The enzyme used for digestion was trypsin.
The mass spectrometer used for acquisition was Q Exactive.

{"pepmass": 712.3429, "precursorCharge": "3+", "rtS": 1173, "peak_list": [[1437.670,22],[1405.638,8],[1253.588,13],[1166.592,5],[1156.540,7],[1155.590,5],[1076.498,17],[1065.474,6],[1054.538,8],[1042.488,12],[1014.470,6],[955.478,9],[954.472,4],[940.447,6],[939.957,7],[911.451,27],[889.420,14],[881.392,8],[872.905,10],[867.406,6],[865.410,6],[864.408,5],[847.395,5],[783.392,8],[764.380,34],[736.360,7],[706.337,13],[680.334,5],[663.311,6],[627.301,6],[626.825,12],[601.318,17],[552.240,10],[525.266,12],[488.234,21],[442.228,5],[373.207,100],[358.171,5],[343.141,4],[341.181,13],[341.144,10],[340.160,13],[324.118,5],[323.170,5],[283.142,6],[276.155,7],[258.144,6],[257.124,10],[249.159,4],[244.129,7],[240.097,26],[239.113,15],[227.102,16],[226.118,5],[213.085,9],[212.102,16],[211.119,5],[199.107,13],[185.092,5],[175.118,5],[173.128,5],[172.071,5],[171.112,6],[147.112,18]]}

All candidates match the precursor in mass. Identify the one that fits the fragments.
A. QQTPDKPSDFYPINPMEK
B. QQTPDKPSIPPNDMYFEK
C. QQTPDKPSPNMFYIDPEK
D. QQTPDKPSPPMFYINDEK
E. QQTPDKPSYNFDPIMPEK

Choose C, QQTPDKPSPNMFYIDPEK.

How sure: 0.99
Peak assignments:
147.112 → y1
276.155 → y2
373.207 → y3
488.234 → y4
601.318 → y5
764.380 → y6
911.451 → y7
1042.488 → y8
1156.540 → y9
1253.588 → y10
627.301 → y10^2+
1437.670 → y12
783.392 → y13^2+
889.420 → y15^2+
939.957 → y16^2+
257.124 → b2
358.171 → b3
258.144 → y2-H2O
239.113 → b2-H2O
240.097 → b2-NH3
340.160 → b3-H2O
341.144 → b3-NH3
552.240 → b5-H2O
680.334 → b6-H2O
865.410 → b8-NH3
1076.498 → b10-NH3
872.905 → b15-H2O^2+
706.337 → prec-H2O^3+
171.112 → int(TP-CO)
185.092 → int(PS)
199.107 → int(TP)
212.102 → int(PN)
213.085 → int(PD)
227.102 → int(PE)
244.129 → int(DK)
341.181 → int(PDK)
343.141 → int(PNM)
442.228 → int(TPDK)
525.266 → int(PDKPS)